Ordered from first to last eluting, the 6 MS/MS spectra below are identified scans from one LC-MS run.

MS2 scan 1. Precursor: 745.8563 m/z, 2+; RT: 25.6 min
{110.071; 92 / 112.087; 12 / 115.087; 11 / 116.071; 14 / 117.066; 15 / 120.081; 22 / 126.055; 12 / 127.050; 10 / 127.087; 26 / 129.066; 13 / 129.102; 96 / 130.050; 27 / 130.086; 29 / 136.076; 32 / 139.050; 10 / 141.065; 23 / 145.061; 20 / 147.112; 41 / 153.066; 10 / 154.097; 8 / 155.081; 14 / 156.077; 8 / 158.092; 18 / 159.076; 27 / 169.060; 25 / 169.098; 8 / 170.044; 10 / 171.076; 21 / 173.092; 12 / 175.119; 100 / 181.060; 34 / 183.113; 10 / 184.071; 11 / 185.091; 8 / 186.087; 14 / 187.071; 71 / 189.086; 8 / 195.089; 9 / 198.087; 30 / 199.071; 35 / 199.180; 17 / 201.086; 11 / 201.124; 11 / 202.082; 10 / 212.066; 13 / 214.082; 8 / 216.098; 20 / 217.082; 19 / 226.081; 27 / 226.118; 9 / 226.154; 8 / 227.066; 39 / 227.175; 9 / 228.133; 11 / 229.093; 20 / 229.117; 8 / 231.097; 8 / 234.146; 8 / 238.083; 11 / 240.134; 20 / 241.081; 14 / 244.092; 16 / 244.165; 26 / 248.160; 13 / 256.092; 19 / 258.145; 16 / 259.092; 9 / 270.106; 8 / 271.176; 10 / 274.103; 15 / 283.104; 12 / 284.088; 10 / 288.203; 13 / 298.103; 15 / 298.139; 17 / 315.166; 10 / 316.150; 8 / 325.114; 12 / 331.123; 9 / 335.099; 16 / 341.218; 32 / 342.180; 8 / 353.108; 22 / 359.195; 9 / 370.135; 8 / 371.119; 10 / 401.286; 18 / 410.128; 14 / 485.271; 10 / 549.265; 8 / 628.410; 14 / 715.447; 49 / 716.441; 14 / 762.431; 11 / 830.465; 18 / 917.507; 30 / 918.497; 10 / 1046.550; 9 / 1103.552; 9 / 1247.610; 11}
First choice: QDGSGESDSGAVLLR
Certainty: 99%
Peak identities:
ion	m/z
y1	175.119
y2	288.203
y3	401.286
y6	628.410
y7	715.447
y8	830.465
y9	917.507
y10	1046.550
y11	1103.552
y13	1247.610
b2	244.092
y1-NH3	158.092
y2-NH3	271.176
b2-H2O	226.081
b2-NH3	227.066
b3-H2O	283.104
b3-NH3	284.088
b4-H2O	370.135
b4-NH3	371.119
a2	216.098
int. GSG-H2O	184.071
int. GSG	202.082
int. GAV	228.133
int. SGE-H2O	256.092
int. SGE	274.103
int. SGAV	315.166
int. GSGE	331.123
int. GAVL	341.218
imm(R-NH3)	112.087

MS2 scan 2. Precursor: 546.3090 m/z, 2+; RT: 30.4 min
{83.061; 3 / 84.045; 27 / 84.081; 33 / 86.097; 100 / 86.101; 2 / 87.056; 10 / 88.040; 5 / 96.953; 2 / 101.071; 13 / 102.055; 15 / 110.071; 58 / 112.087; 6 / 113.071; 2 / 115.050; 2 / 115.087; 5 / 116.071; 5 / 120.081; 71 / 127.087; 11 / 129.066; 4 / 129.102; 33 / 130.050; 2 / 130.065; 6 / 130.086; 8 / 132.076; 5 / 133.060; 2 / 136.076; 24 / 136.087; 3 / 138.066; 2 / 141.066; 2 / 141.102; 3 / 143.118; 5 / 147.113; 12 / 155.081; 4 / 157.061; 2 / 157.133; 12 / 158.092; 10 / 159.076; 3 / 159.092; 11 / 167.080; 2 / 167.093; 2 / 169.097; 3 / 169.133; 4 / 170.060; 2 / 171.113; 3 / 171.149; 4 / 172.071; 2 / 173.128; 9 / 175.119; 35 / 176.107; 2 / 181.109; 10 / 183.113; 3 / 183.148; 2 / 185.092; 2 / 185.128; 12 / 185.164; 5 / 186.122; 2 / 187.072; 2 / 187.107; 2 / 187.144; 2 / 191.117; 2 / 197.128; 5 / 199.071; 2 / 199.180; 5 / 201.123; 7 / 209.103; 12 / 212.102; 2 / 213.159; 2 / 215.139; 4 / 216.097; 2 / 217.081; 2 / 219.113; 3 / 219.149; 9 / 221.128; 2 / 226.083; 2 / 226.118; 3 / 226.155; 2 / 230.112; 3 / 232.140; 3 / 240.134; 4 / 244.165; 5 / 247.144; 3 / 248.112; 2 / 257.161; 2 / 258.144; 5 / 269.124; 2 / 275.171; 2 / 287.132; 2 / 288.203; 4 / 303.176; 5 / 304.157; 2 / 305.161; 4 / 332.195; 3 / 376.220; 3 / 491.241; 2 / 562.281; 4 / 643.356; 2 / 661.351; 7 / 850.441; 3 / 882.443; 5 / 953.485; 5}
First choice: LAFVVADTQK
Certainty: 99%
Peak identities:
ion	m/z
y1	147.113
y2	275.171
y3	376.220
y4	491.241
y5	562.281
y6	661.351
b2	185.128
b3	332.195
y1-H2O	129.102
y1-NH3	130.086
y2-H2O	257.161
y2-NH3	258.144
a2	157.133
imm(Q-NH3)	84.045
imm(K-NH3)	84.081
imm(L/I)	86.097
imm(D)	88.040
imm(Q)	101.071
imm(F)	120.081

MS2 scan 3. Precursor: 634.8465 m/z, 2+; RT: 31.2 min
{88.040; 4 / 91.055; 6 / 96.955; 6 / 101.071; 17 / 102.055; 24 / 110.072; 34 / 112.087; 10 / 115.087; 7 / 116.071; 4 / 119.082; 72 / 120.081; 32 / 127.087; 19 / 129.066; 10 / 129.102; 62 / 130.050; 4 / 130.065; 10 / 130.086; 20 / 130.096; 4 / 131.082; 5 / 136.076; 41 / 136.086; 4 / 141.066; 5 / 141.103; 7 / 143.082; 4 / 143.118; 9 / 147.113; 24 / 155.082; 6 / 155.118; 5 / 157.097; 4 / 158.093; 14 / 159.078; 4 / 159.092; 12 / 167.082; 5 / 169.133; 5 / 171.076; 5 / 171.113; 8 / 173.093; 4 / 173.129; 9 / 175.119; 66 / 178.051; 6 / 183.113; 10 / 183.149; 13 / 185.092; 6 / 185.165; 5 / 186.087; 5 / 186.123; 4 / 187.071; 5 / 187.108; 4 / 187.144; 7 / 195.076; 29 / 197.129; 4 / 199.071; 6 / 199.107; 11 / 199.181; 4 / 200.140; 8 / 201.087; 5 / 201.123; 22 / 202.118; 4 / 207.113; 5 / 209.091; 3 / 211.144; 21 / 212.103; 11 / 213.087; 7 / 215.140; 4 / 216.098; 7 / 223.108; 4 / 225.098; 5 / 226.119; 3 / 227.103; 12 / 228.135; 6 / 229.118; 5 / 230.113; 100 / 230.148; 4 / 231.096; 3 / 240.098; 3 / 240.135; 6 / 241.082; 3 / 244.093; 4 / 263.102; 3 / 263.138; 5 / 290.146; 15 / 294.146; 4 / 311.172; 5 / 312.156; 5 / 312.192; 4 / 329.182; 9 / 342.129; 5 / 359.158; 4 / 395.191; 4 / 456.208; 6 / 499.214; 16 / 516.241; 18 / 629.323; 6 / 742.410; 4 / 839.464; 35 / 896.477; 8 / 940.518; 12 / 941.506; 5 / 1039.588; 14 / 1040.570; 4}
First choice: TQVTPLLPEDR
Certainty: 99%
Peak identities:
ion	m/z
y1	175.119
y2	290.146
y4	516.241
y5	629.323
y6	742.410
y7	839.464
y8	940.518
y9	1039.588
b2	230.113
b3	329.182
y1-NH3	158.093
y4-NH3	499.214
b2-H2O	212.103
b2-NH3	213.087
b3-H2O	311.172
b3-NH3	312.156
a2	202.118
int. TPL	312.192
int. PED	342.129
imm(D)	88.040
imm(Q)	101.071
imm(E)	102.055
imm(R-NH3)	112.087

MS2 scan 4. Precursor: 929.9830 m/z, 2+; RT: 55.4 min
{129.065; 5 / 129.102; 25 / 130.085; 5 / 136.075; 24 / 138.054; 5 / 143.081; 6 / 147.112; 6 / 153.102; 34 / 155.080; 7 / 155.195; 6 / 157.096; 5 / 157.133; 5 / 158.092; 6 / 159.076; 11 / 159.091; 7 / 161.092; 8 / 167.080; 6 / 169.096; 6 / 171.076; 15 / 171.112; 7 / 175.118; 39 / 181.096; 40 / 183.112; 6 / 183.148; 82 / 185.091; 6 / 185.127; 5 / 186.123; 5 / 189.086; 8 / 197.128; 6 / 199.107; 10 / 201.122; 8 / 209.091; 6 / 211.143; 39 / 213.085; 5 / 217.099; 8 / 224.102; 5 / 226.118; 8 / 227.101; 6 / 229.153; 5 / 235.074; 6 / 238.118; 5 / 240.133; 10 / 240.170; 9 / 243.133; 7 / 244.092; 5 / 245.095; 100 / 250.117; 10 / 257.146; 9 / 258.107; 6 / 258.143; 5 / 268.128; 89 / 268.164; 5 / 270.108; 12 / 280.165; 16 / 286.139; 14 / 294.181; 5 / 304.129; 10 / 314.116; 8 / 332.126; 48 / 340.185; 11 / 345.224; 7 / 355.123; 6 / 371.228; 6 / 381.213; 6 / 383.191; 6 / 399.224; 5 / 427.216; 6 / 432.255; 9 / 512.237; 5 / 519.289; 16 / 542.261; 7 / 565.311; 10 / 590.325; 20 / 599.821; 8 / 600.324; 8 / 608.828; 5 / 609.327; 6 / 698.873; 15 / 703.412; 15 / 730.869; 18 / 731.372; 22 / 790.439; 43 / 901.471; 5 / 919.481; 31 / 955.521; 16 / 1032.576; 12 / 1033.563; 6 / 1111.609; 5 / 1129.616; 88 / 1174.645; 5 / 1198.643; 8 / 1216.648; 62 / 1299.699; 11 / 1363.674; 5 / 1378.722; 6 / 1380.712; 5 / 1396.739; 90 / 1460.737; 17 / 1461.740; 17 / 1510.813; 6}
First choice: STPLPM[Oxidation]SPLESLASSAVR
Certainty: 99%
Peak identities:
ion	m/z
y1	175.118
y3	345.224
y4	432.255
y5	519.289
y6	590.325
y7	703.412
y8	790.439
y9	919.481
y11	1129.616
y11++	565.311
y12	1216.648
y12++	608.828
y13	1363.674
y14	1460.737
y14++	730.869
b2	189.086
b3	286.139
b4	399.224
y1-NH3	158.092
y9-H2O	901.471
y11-H2O	1111.609
y12-H2O	1198.643
y12-H2O++	599.821
y14-CH4SO	1396.739
y14-CH4SO++	698.873
b2-H2O	171.076
b3-H2O	268.128
b4-H2O	381.213
a2	161.092
a3	258.143
a4	371.228
int. PM[Oxidation]S-H2O	314.116
int. PM[Oxidation]S	332.126
int. PLE	340.185
int. SPLE	427.216
int. PLPM[Oxidation]S	542.261
y12-H2O++ 13C	600.324
y12++ 13C	609.327
y14++ 13C	731.372
y14 13C	1461.740

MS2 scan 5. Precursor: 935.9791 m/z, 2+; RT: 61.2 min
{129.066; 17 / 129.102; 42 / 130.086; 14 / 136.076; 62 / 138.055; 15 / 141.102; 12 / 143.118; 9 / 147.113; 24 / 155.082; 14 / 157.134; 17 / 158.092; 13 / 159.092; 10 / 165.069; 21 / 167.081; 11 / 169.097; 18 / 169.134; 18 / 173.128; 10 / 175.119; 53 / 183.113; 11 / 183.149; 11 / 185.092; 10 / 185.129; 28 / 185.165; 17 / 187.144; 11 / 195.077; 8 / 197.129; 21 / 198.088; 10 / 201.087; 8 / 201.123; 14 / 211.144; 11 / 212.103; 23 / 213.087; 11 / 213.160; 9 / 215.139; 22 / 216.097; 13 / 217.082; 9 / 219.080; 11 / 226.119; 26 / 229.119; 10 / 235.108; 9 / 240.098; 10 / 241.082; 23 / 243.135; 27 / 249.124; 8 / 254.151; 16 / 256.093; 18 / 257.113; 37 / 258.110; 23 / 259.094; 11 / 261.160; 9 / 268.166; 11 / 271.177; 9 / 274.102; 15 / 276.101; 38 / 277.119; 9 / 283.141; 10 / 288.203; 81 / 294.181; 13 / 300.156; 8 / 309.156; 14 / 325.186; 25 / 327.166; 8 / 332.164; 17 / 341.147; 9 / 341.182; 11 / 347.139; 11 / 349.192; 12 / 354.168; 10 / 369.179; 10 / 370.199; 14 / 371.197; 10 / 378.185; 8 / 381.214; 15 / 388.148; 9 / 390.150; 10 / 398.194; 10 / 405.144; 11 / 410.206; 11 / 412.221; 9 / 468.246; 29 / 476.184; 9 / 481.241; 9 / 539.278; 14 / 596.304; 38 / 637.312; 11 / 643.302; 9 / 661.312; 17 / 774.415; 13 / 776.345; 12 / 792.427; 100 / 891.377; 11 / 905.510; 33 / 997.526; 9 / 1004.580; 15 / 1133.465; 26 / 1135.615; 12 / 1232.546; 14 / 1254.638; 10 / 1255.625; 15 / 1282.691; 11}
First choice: LAM[Oxidation]QEFMVLPVGASSFK
Certainty: 99%
Peak identities:
ion	m/z
y1	147.113
y2	294.181
y3	381.214
y4	468.246
y5	539.278
y6	596.304
y8	792.427
y9	905.510
y10	1004.580
y11	1135.615
y12	1282.691
b2	185.129
b3	332.164
y1-H2O	129.102
y1-NH3	130.086
y8-H2O	774.415
b3-CH4SO	268.166
a2	157.134
int. GAS-H2O	198.088
int. GAS	216.097
int. PVG	254.151
int. PVGA	325.186
int. AM[Oxidation]Q	347.139
int. FMV	378.185
int. M[Oxidation]QE	405.144
int. PVGAS	412.221
int. AM[Oxidation]QE	476.184

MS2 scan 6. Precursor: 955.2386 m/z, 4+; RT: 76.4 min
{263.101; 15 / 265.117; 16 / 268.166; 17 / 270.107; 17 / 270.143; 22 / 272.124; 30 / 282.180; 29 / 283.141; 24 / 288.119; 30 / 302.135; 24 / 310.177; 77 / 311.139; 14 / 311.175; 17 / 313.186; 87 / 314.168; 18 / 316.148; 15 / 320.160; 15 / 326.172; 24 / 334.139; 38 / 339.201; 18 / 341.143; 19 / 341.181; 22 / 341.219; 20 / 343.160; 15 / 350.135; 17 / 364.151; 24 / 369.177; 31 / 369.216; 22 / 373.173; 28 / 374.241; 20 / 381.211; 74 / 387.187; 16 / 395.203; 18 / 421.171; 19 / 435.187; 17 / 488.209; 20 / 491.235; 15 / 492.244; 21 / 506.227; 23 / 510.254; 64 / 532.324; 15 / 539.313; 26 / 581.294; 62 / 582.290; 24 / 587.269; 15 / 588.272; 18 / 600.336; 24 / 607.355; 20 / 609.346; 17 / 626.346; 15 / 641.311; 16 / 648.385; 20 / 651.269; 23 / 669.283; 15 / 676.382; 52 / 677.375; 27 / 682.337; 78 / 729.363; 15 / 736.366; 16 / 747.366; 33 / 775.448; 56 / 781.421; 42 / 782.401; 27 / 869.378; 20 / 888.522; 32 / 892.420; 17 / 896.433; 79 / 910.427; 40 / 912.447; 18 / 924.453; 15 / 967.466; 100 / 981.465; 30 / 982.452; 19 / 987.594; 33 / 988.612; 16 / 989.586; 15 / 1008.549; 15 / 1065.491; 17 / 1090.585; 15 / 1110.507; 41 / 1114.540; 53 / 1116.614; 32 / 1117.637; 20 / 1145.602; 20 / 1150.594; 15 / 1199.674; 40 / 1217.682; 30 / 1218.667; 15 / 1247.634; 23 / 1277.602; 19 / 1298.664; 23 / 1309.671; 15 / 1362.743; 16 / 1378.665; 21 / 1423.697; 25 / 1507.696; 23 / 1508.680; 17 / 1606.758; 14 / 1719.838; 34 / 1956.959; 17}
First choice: LQAFTDAYAELTPALSGLHVLVETYFADVTAEAYK
Certainty: 99%
Peak identities:
ion	m/z
y2	310.177
y3	381.211
y4	510.254
y5	581.294
y6	682.337
y8	896.433
y9	967.466
y10	1114.540
y11	1277.602
y12	1378.665
y13	1507.696
y14	1606.758
y15	1719.838
y23++	1247.634
b3	313.186
b7	747.366
b8	910.427
b9	981.465
b10	1110.507
y4-H2O	492.244
b7-H2O	729.363
b8-H2O	892.420
int. TDA-H2O	270.107
int. TPA	270.143
int. AEA	272.124
int. PAL	282.180
int. TDA	288.119
int. TAE	302.135
int. AEL	314.168
int. DVT	316.148
int. AFT	320.160
int. FAD	334.139
int. DAY	350.135
int. FTD	364.151
int. TAEA	373.173
int. ADVT	387.187
int. SGLH	395.203
int. DAYA	421.171
int. AFTD	435.187
int. PALSGL	539.313

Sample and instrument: Digested with trypsin. Fragmentation was carried out by HCD.